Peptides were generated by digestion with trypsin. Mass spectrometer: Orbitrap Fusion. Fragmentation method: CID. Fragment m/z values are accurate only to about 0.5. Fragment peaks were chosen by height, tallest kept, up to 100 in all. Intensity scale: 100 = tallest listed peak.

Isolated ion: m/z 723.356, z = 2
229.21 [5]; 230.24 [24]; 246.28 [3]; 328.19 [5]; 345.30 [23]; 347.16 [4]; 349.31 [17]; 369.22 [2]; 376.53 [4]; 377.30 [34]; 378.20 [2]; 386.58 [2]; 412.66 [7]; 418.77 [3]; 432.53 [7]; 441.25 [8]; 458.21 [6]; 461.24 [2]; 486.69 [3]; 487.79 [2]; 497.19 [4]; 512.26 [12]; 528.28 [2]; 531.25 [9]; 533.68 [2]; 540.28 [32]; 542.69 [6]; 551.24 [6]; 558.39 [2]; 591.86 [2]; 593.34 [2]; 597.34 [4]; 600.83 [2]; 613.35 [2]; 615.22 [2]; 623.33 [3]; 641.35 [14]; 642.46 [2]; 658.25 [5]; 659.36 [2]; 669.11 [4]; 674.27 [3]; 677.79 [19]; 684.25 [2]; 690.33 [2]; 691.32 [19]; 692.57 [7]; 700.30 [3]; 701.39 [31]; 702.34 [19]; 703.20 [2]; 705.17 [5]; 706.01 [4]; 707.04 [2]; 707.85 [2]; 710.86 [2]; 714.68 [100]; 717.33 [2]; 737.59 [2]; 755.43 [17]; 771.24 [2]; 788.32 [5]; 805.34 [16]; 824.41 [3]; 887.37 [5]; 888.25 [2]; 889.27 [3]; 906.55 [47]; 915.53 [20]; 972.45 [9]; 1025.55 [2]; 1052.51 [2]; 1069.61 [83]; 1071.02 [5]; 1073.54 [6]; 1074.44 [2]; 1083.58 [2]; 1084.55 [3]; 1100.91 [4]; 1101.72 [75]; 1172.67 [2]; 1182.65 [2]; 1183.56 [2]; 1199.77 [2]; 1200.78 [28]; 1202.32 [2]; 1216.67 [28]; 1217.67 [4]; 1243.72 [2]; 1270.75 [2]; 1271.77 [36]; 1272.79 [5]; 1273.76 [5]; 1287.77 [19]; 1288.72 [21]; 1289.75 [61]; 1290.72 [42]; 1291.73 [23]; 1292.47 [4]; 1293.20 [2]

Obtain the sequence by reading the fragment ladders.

The neutral mass calculated from the precursor m/z 723.356 and charge 2+ is 1444.697 Da.

Reading from the C-terminal end, the y series starts at water plus a proton (19.018):
y2 246.28: +227.26 = possibly A + R, or L/I + N, or Q + V
y3 345.30: +99.02 = V
y ion 531.25: +185.95 = possibly W, or A + D, or E + G, or S + V
y ion 691.32: +160.07 = C(+57.02)
y ion 805.34: +114.02 = N
y ion 906.55: +101.21 = T
y ion 1069.61: +163.06 = Y
Interval from the last y ion to the full peptide (MH+): 376.09 = F with the terminal +229.16

b series, read from the N-terminus, beginning at a proton (1.007):
b1 377.30: +376.29 = F with the terminal +229.16
b2 540.28: +162.98 = Y
b3 641.35: +101.07 = T
b4 755.43: +114.08 = N
b5 915.53: +160.10 = C(+57.02)
b6 972.45: +56.92 = G
b7 1101.72: +129.27 = E
b8 1200.78: +99.06 = V
b9 1271.77: +70.99 = A
Gap between the last b ion and the whole peptide (MH+, less water): 155.92 = R

Answer: the peptide is [+229.1629]-FYTNC[+57.0215]GEVAR, with calculated mass 1444.697 Da.

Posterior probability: 0.99
Fragment ions:
246.28 y2
345.30 y3
531.25 y5
691.32 y6
805.34 y7
906.55 y8
1069.61 y9
377.30 b1
540.28 b2
641.35 b3
755.43 b4
915.53 b5
972.45 b6
1101.72 b7
1200.78 b8
1271.77 b9
229.21 y2-NH3
328.19 y3-NH3
674.27 y6-NH3
788.32 y7-NH3
623.33 b3-H2O
1084.55 b7-NH3
1183.56 b8-NH3
349.31 a1
512.26 a2
613.35 a3
1073.54 a7
1172.67 a8
714.68 precursor-H2O++
378.20 b1 iso1
642.46 b3 iso1
1272.79 b9 iso1